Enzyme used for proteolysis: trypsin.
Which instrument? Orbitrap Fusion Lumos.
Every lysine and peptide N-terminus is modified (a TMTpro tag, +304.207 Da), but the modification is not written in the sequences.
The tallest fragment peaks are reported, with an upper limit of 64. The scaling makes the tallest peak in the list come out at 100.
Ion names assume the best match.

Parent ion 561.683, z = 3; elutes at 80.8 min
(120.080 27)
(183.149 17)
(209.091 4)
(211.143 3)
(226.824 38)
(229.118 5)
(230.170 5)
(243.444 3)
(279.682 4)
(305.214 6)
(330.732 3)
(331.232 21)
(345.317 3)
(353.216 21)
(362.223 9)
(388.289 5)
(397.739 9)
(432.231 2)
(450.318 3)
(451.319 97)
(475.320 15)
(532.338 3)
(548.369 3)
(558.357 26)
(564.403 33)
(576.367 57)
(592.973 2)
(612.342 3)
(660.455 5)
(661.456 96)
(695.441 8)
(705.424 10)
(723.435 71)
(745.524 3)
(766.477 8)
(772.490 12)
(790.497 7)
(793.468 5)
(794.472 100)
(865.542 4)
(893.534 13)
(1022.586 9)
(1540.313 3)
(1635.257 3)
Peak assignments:
m/z 451.319: y1
m/z 564.403: y2
m/z 661.456: y3
m/z 331.232: y3++
m/z 790.497: y4
m/z 475.320: b2
m/z 576.367: b3
m/z 723.435: b4
m/z 794.472: b5
m/z 893.534: b6
m/z 1022.586: b7
m/z 772.490: y4-H2O
m/z 558.357: b3-H2O
m/z 705.424: b4-H2O
m/z 548.369: a3
m/z 695.441: a4
m/z 766.477: a5
m/z 865.542: a6
m/z 183.149: internal-PI-CO
m/z 211.143: internal-PI
m/z 229.118: internal-VE
m/z 120.080: imm(F)
m/z 305.214: whole tag
Peptide: GLTFAVEPIK
Confidence: near certain
Competing matches: none
Mods: only the fixed ones; Matched intensity: 82%; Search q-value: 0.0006; Neutral mass: 1682.027 Da; Residues the ladder does not order: G1-L2